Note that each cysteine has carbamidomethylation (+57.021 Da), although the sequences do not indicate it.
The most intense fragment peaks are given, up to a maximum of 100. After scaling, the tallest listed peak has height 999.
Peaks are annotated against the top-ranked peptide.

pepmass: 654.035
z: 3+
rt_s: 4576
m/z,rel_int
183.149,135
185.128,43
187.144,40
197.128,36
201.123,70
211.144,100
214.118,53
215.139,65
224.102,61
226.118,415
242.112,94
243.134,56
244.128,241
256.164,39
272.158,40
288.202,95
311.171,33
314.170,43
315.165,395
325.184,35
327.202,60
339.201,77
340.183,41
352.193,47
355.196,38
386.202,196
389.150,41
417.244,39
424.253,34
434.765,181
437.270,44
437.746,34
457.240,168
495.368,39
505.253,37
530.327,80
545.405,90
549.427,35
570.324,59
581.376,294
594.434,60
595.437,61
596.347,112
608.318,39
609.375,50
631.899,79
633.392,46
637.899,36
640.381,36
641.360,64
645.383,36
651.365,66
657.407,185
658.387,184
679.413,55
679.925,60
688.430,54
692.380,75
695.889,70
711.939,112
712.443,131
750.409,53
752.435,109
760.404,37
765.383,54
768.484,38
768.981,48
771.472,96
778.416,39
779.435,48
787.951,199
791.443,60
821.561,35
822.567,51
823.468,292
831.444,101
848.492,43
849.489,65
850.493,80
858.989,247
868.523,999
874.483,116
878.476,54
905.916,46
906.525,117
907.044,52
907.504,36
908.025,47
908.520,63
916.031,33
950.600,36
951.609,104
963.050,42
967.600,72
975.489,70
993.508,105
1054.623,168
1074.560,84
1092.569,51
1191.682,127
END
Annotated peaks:
- y2, 288.202
- y3, 417.244
- y4, 530.327
- y5, 658.387
- y6, 771.472
- y7, 868.523
- y7 2+, 434.765
- y9, 1054.623
- y10, 1191.682
- y10 2+, 596.347
- y12 2+, 695.889
- y13 2+, 752.435
- y14 2+, 787.951
- y15 2+, 823.468
- y16 2+, 858.989
- b2, 244.128
- b3, 315.165
- b4, 386.202
- b5, 457.240
- b6, 570.324
- b7, 641.360
- b10, 993.508
- b11, 1092.569
- y5-H2O, 640.381
- y11-H2O 2+, 651.365
- y14-NH3 2+, 779.435
- y17-H2O 2+, 906.525
- b2-H2O, 226.118
- b10-H2O, 975.489
- b11-H2O, 1074.560
- internal PL-CO, 183.149
- internal LA, 185.128
- internal VP, 197.128
- internal PL, 211.144
- internal AAA, 214.118
- internal LE-CO, 215.139
- internal LE, 243.134
- internal LAA, 256.164
- internal LAAA, 327.202
- internal PLQ, 339.201
Top hit: [+43.0058]-SLAAALAQHSVPLQLELR
Probability correct: 99%
PTMs: carbamylation on the N-terminus
Molecular formula: C86H146N26O26
Theoretical neutral mass: 1959.0902 Da
Explained intensity: 61%
Neutral mass: 1959.083 Da
Order not shown by the fragments: S1-L2, L17-R18

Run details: Organism(s): Homo sapiens. The sample: strain: BT-474; material: cultured breast cancer cells; extract: full proteome, hydrophilic strong anion exchange fractionation; fraction: 5. Proteins were proteolysed with trypsin. Precursor fragmentation: HCD.